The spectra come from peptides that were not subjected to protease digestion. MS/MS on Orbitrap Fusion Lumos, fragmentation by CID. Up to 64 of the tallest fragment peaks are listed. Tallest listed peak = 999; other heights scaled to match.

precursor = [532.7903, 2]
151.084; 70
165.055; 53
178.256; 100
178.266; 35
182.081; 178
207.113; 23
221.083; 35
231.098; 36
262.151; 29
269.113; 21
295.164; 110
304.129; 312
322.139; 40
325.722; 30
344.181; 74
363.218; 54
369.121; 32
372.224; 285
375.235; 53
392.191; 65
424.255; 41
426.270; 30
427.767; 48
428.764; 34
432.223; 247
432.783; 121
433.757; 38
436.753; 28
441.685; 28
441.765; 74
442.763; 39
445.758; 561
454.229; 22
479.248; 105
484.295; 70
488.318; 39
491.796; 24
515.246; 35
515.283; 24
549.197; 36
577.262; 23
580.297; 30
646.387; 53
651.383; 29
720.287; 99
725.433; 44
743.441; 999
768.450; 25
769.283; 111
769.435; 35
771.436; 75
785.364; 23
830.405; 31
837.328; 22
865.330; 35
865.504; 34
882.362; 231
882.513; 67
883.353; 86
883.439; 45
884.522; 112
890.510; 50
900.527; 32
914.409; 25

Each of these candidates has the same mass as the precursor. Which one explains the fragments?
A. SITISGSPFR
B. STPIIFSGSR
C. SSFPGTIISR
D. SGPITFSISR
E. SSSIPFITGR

C; SSFPGTIISR. How many b and y ions match? 0 for A, 1 for B, 10 for C, 2 for D and 2 for E.

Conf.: firm
Ions assigned:
* 262.151 = y2 +SR
* 375.235 = y3 +I
* 488.318 = y4 +I
* 646.387 = y6 +GT
* 743.441 = y7 +P
* 372.224 = y7^2
* 890.510 = y8 +F
* 445.758 = y8^2
* 322.139 = b3 +SSF
* 577.262 = b6 +PGT
* 725.433 = y7-18
* 363.218 = y7-18^2
* 436.753 = y8-18^2
* 304.129 = b3-18